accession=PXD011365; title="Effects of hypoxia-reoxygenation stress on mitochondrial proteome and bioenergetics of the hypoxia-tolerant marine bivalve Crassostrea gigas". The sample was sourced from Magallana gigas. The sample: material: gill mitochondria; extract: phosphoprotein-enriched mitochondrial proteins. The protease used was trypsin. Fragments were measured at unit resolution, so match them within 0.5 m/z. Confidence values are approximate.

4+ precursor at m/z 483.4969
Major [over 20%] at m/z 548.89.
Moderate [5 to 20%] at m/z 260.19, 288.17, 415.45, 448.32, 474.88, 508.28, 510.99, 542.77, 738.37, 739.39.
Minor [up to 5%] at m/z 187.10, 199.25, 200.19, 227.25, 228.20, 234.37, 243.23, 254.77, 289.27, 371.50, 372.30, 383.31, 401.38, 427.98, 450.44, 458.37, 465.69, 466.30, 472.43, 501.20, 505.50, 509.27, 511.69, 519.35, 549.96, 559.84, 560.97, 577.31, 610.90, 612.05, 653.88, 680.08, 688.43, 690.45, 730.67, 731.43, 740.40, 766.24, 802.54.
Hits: {"TWIATDDKYETVPHVR": "99%"}
Molecular formula: C87H131N23O27
Theoretical neutral mass: 1929.9585 Da
Explained intensity: 62%
Backbone bonds with an ion: 6 of 15
Order not fixed by the main ion series: T1-W2, T5-D6, D7-K8, Y9-V12, P13-R16
Ion assignments: 548.89 (y14+++), 510.99 (y13+++), 288.17 (b2), 415.45 (y10+++), 260.19 (a2), 508.28 (y4), 254.77 (y4++), 383.31 (b3-H2O), 730.67 (y12++), 509.27 (y4 M+1), 466.30 (b8++)